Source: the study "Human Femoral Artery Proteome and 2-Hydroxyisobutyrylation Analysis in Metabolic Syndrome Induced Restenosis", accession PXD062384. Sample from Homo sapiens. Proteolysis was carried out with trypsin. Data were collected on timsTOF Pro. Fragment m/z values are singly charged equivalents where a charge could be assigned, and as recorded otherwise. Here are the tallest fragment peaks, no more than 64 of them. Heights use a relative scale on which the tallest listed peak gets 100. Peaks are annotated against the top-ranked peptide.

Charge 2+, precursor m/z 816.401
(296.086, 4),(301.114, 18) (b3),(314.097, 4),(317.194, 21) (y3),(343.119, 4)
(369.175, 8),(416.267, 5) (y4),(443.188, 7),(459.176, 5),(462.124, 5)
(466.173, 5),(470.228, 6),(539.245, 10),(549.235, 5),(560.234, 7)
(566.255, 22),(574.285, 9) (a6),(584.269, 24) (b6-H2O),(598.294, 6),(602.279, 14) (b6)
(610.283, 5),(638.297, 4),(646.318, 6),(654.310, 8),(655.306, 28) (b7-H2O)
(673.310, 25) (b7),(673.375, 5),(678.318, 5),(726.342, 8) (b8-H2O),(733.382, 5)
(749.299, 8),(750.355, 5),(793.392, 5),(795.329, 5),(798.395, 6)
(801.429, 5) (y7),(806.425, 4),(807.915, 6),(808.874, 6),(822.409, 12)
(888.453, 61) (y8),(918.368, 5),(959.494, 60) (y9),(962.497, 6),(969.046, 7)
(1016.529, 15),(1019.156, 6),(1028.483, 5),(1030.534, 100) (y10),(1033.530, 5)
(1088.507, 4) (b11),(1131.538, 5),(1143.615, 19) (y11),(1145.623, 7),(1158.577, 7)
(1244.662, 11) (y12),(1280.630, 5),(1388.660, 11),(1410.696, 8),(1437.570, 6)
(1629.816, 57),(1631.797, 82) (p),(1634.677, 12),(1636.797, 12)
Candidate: GQDSTIAASEQQVAAR (99%)
Modifications: none
Chemical formula: C65H110N22O27
Calculated monoisotopic mass: 1630.7911 Da
Intensity explained: 57%
Protein match: Versican core protein (VCAN, P13611)
Observed mass: 1630.787 Da
Stretches of unproven order: G1-D3, E10-Q11, A14-R16